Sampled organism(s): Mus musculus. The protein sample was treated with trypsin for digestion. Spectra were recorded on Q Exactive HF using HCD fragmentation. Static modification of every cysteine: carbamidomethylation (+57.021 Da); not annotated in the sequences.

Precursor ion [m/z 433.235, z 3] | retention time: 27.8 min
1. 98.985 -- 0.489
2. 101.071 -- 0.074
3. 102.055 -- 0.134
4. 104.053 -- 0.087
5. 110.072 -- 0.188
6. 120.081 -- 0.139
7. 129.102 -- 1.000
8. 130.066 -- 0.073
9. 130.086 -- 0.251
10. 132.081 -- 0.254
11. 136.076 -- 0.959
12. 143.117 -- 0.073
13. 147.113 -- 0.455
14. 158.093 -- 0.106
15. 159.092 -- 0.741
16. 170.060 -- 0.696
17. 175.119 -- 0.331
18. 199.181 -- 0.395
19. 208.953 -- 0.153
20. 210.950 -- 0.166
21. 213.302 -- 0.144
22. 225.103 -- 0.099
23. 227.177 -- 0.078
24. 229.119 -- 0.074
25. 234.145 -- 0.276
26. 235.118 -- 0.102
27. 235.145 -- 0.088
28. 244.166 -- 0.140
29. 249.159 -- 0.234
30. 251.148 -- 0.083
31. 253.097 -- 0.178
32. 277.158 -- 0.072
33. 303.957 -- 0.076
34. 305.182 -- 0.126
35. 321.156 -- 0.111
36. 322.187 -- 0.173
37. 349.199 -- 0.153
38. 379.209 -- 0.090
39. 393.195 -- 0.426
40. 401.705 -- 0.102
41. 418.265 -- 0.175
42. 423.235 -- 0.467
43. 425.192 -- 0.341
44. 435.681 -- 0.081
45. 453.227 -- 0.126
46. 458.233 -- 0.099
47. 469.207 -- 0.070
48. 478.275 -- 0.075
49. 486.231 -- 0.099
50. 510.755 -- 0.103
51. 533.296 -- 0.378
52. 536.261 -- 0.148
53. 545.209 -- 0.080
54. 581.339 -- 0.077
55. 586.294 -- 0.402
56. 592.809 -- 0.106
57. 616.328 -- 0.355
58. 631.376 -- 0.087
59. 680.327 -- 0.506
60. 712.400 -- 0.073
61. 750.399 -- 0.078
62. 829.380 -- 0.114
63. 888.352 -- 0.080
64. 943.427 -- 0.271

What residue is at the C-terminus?
Arginine, i.e. R.

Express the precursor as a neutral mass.
Evaluating 3 × (m/z − 1.00728) gives 1296.683 Da.

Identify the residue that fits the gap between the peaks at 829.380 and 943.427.
The observed gap, 114.047, agrees with the residue mass of asparagine (N), 114.043.

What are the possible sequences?
LIKNNEYTFR [very strong]

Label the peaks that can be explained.
102.055 is imm E, 120.081 is imm F, 136.076 is imm Y, 158.093 is y1-NH3, 175.119 is y1, 199.181 is a2, 227.177 is b2, 322.187 is y2, 423.235 is y3, 486.231 is internal KNNE, 536.261 is y8²⁺, 586.294 is y4, 592.809 is y9²⁺, 712.400 is b6, 829.380 is y6, 943.427 is y7
Another precursor seems to contribute: WM(+15.99)DLASK (2+, m/z 433.71): 147.113 is y1, 234.145 is y2, 305.182 is y3, 418.265 is y4, 533.296 is y5, 680.327 is y6